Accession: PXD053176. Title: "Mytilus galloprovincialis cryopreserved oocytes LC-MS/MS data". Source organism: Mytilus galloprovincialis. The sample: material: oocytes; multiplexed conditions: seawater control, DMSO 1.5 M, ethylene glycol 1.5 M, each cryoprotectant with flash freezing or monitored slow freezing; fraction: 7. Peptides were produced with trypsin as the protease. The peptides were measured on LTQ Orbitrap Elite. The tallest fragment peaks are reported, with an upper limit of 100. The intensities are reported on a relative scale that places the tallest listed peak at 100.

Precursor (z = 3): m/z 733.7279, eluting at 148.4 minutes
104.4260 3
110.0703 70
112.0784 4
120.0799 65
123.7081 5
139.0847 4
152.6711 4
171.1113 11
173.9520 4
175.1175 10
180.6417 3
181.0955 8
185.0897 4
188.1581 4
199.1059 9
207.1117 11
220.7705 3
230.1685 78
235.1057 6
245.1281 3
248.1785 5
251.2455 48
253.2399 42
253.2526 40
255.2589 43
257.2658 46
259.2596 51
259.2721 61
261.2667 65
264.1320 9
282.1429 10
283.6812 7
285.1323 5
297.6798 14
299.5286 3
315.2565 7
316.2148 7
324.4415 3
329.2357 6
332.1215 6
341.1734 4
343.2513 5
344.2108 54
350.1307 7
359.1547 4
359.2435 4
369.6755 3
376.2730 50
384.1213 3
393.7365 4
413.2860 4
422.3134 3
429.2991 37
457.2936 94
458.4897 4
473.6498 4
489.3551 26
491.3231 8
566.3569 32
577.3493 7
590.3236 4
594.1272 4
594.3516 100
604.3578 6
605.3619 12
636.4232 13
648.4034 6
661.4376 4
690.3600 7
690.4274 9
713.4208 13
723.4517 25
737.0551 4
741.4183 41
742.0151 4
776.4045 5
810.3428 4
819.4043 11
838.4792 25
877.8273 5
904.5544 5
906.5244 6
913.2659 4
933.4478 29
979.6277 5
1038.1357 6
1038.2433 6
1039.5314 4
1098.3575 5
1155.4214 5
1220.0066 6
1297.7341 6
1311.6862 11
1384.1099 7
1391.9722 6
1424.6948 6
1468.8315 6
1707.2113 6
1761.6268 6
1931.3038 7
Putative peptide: [TMT6plex]-NIHFPTTSSFDSFLK[TMT6plex]
Match confidence: 0.99
PTMs: a TMT 6/10/11-plex tag on the N-terminus and a TMT 6/10/11-plex tag on K15
Theoretical neutral mass: 2198.1777 Da
Precursor mass error: -7.2 ppm
Share of listed intensity explained: 50%
Bond coverage: 8 of 14
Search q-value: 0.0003
Residues the ladder does not order: P5-D11
What each peak is: b3 = 594.3516 | b2 = 457.2936 | tag ion = 230.1685 | H immonium = 110.0703 | F immonium = 120.0799 | b1 = 344.2108 | y1 = 376.2730 | b4 = 741.4183 | a2 = 429.2991 | a3 = 566.3569 | y2 = 489.3551 | y4 = 723.4517 | b3^2 = 297.6798 | a4 = 713.4208 | y3 = 636.4232 | SF-CO internal = 207.1117 | PT-CO internal = 171.1113 | PT internal = 199.1059 | PT-H2O internal = 181.0955 | a1 = 316.2148 | SFD internal = 350.1307 | SFD-H2O internal = 332.1215 | SF internal = 235.1057 | HF internal = 285.1323 | y1-NH3 = 359.2435 | FP internal = 245.1281